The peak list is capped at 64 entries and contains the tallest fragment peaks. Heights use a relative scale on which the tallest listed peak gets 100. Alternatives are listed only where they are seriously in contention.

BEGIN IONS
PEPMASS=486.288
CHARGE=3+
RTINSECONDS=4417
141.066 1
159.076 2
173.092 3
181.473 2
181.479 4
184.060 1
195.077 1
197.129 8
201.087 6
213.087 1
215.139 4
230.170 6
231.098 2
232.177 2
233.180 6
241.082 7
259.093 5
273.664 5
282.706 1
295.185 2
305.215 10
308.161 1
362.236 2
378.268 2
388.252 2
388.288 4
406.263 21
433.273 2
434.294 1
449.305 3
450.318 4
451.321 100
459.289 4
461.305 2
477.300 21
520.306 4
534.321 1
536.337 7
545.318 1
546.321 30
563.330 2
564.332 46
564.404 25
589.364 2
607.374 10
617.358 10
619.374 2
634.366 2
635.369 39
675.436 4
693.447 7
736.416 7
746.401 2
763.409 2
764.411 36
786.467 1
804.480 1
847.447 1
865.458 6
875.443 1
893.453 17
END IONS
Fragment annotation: y1 (451.321) | y2 (564.404) | y2++ (282.706) | y3 (693.447) | b1 (406.263) | b2 (477.300) | b3 (564.332) | b4 (635.369) | b5 (764.411) | b6 (893.453) | y1-NH3 (434.294) | y3-H2O (675.436) | y4-H2O (804.480) | b2-H2O (459.289) | b3-H2O (546.321) | b4-H2O (617.358) | b5-H2O (746.401) | b6-H2O (875.443) | a1 (378.268) | a2 (449.305) | a3 (536.337) | a4 (607.374) | a5 (736.416) | a6 (865.458) | internal AS-H2O (141.066) | internal AS (159.076) | internal AE-CO (173.092) | internal AE (201.087) | internal EE-CO (231.098) | internal EE-H2O (241.082) | internal EE (259.093) | cleaved tag (305.215)
Candidates, best first:
  (+304.21)-TASAEEIK(+304.21) (prob. 0.99)
Molecular formula: C51[13C]14H111N11[15N]4O21 | Explained intensity: 85% | Precursor neutral mass: 1455.842 Da

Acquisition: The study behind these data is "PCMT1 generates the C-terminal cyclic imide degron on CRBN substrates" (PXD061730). The study covers Homo sapiens and Mus musculus. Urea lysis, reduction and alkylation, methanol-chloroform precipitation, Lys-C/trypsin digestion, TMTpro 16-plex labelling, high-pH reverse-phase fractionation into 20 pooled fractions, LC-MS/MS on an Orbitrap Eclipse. Experimental condition: run type: fraction series; material: hippocampus; tmt channels: wild type and Crbn knockout mice (4 each); fraction: 14. The proteins were cleaved with trypsin. Note that the data were acquired on Orbitrap Eclipse with HCD fragmentation.